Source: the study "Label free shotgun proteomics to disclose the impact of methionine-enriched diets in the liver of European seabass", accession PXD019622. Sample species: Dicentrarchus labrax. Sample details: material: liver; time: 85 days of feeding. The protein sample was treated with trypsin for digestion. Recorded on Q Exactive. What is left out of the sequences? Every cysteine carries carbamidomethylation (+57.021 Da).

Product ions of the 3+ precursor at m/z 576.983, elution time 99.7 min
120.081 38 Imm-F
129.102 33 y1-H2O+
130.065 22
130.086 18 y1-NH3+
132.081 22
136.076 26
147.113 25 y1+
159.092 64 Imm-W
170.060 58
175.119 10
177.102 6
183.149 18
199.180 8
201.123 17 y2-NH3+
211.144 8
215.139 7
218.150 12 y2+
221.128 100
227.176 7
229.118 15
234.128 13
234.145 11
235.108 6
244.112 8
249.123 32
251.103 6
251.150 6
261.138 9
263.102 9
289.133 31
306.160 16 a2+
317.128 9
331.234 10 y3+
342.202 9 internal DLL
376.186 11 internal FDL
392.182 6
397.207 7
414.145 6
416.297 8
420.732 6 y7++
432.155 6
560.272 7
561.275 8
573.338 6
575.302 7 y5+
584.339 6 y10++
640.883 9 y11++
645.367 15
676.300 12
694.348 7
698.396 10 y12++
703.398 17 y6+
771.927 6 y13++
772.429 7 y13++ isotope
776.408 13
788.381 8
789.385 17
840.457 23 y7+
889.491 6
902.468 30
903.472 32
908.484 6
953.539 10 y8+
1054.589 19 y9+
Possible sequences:
* WFDLLTLHKEDLAK, probability 0.99
Modifications: none
Elemental formula: C82H125N19O22
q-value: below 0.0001